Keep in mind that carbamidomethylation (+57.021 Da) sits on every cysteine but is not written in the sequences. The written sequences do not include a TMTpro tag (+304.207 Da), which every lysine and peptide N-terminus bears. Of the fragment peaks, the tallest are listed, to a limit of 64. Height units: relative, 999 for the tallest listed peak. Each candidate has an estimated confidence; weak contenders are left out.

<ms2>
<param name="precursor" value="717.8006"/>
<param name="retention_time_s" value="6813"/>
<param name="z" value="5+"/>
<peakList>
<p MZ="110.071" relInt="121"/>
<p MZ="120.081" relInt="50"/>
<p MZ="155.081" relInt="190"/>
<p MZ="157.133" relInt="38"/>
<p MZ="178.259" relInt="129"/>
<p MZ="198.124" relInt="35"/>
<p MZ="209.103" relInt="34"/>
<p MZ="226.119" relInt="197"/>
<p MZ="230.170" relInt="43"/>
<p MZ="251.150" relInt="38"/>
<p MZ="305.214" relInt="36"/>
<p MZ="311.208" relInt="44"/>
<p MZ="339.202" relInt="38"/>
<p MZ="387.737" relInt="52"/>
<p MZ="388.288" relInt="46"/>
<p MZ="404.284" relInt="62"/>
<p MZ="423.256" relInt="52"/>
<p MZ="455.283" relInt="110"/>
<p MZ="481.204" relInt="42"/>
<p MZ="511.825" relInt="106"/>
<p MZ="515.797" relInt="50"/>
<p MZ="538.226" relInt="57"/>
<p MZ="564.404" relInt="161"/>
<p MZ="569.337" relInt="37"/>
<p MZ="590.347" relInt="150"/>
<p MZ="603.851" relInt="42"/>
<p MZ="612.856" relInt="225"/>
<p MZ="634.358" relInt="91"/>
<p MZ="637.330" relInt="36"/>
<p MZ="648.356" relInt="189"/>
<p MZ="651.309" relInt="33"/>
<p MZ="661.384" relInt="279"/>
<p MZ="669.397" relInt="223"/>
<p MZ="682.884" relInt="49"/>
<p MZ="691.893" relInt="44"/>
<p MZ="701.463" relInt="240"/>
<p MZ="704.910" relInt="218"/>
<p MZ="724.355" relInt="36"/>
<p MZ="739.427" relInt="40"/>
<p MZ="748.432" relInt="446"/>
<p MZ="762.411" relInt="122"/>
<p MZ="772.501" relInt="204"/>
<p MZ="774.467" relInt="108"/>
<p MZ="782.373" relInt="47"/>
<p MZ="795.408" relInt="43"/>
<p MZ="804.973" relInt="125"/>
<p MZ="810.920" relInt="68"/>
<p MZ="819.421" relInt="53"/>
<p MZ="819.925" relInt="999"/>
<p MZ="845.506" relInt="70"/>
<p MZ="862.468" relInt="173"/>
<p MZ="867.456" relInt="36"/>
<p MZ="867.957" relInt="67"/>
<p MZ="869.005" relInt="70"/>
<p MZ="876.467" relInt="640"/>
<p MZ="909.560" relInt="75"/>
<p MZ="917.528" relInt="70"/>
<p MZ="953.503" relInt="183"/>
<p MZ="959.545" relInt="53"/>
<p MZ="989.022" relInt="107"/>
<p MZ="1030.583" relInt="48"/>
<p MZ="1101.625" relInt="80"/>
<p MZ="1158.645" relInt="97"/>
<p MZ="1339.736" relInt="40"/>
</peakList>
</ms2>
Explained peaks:
imm H	110.071
int PG	155.081
int HA	209.103
int PGA	226.119
int HL	251.150
whole tag	305.214
int LPGA	339.202
b1+	404.284
y5++	455.283
int HLDD	481.204
y6++	511.825
y2+	564.404
y7++	569.337
b3+	590.347
y8-H2O++	603.851
y8++	612.856
b11++	648.356
b4+	661.384
y9++	669.397
y3+	701.463
y11-H2O++	739.427
y11++	748.432
b13++	762.411
y4+	772.501
b5+	774.467
y12++	804.973
b14-H2O++	810.920
b14++	819.925
b6+	845.506
b15-H2O++	867.456
b15-NH3++	867.957
y14++	869.005
b15++	876.467
y5+	909.560
y15++	917.528
b17++	953.503
b7+	959.545
b18++	989.022
b8+	1030.583
b9+	1101.625
b10+	1158.645
Plausible peptides:
  VADALANAAGHLDDLPGALSALSDLHAHKL 0.99
Modified residues: only the fixed ones
Calculated monoisotopic mass: 3583.9608 Da
Termini: one end was not made by the enzyme
Residues the ladder does not order: A2-D3, L12-D13, S20-A21, K29-L30

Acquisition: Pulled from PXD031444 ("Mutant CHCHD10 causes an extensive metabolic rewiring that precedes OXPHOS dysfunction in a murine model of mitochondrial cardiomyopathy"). This sample is of Mus musculus origin. Experimental condition: material: heart. The proteins underwent trypsin digestion. The measurements used Orbitrap Fusion Lumos as the mass spectrometer and HCD for fragmentation.